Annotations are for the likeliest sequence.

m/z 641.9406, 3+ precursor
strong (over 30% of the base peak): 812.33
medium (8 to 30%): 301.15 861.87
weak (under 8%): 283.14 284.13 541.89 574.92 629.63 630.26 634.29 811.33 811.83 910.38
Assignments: y5 634.29, y15 2+ 812.33, y16 2+ +V 861.87, b3 +NSV 301.15, b3-H2O 283.14, b3-NH3 284.13
Rank 1: NSVPTSQCSDPCAPNEM(ox)K
How sure: 0.60
Lower-ranked matches: something else (0.40)
Measured neutral mass: 1922.800 Da

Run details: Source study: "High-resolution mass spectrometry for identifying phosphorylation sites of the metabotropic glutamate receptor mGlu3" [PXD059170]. Species: Homo sapiens. Peptides were produced with trypsin as the protease. Spectra were recorded on Orbitrap Fusion using CID fragmentation.